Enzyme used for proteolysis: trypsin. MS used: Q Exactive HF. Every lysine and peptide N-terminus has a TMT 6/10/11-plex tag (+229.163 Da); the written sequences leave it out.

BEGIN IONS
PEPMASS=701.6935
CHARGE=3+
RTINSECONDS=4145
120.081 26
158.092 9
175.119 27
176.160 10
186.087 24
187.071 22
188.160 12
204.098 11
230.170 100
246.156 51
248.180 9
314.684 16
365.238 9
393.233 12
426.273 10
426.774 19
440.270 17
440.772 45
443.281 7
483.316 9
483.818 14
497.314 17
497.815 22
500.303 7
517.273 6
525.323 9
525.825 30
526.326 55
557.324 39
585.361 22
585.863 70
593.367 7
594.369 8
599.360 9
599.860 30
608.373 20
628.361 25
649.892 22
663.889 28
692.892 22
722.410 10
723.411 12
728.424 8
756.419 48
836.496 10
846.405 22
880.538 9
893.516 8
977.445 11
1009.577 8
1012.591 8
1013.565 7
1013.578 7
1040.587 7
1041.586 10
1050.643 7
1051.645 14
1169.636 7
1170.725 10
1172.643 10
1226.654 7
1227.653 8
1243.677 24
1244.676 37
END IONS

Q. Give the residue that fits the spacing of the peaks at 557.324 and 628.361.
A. The gap equals 71.037 and corresponds to alanine (A), which has a residue mass of 71.037.

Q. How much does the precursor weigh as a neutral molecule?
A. 2102.059 Da, found by subtracting 1.00728 from the m/z and multiplying the difference by 3.

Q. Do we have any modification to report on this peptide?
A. The answer is no.

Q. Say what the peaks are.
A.
mz,ion
175.12,y1 +R
246.16,y2 +A
517.27,y5 +GVD
846.41,y9
977.45,y10 +M
443.28,b3 +GGV
500.30,b4 +G
557.32,b5 +G
628.36,b6 +A
756.42,b7 +Q
1013.57,b10 +VTG
158.09,y1-NH3
728.42,a7
186.09,internal-GGA
230.17,intact tag

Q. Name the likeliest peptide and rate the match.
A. {"GGVGGAQVTGLMGSGQGVDAR": "secure"}

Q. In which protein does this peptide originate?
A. Immunoglobulin-like and fibronectin type III domain-containing protein 1 (A0A3Q2HDI2), residues 861 to 881; the same sequence is also encoded elsewhere (other genes: 1).

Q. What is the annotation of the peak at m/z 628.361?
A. The m/z 628.361 peak is b6, meaning the first 6 residues (GGVGGA), charge 1+.